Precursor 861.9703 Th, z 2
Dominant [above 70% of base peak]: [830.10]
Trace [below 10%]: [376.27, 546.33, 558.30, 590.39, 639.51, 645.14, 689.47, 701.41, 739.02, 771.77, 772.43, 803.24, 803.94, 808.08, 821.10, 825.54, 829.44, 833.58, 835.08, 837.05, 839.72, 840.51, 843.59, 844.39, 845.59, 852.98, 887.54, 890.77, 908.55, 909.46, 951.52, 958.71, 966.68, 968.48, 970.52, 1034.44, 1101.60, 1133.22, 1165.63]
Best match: (tmt)-VGGDVDM(ox)DVLTK(tmt) [favoured, 75%]
Measured neutral mass: 1721.926 Da
Identified fragments: 376.27 = y1 | 558.30 = b4 | 590.39 = y3 | 689.47 = y4 | 772.43 = b6 | 852.98 = prec-18^2 | 951.52 = y6 | 1034.44 = b8 | 1165.63 = y8

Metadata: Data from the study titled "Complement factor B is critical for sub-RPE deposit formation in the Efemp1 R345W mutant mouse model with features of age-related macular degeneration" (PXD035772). Species: Mus musculus. Whole eyes minus lens; reduction, alkylation, ethanol-chloroform precipitation, trypsin digestion, TMT11 labelling, pooled, high-pH reversed-phase fractionation into 12 fractions, SPS-MS3 on Orbitrap Fusion Lumos. Enzyme: trypsin. Instrument = Orbitrap Fusion Lumos; fragmentation = CID. Expect fragment mass errors of up to 0.5 m/z.